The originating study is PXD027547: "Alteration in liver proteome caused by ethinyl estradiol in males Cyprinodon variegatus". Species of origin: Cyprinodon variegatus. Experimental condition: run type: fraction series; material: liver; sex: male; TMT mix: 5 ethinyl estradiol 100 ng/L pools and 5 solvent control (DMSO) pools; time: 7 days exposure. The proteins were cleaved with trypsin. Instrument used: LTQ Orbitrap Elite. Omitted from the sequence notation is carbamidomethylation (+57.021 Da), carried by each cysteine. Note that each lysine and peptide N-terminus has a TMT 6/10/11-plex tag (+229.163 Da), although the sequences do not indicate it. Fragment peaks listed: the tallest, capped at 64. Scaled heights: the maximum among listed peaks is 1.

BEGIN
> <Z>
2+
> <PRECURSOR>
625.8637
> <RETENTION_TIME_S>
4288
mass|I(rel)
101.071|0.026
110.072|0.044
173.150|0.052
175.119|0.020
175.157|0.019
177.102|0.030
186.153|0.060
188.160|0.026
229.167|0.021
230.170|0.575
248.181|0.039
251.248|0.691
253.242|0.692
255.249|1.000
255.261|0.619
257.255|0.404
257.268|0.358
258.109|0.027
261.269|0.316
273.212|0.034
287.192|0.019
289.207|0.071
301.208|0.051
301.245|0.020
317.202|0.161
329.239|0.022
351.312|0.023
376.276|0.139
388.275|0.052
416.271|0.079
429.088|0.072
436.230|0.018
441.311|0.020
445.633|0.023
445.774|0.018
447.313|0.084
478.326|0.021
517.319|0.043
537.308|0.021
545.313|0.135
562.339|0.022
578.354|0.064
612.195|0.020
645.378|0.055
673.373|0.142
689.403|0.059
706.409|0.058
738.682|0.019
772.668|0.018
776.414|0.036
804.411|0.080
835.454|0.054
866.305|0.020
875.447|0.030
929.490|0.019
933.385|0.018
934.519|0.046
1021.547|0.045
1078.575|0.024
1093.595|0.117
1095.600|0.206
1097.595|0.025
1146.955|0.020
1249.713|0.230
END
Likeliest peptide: SVEQMAK
P(correct): 99%
Elemental formula: C48[13C]8H97N11[15N]2O16S | Calculated monoisotopic mass: 1249.7106 Da | Precursor error: +1.8 ppm | Share of listed intensity explained: 26% | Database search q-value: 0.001 | Taxon: Cyprinodon variegatus | Neutral mass: 1249.713 Da | Order not shown by the fragments: none
Fragment assignments: [(101.071, "Q immonium"), (230.170, "intact tag"), (289.207, "a1"), (317.202, "b1"), (376.276, "y1"), (388.275, "a2"), (416.271, "b2"), (447.313, "y2"), (517.319, "a3"), (545.313, "b3"), (578.354, "y3"), (645.378, "a4"), (673.373, "b4"), (706.409, "y4"), (776.414, "a5"), (804.411, "b5"), (835.454, "y5"), (875.447, "b6"), (934.519, "y6")]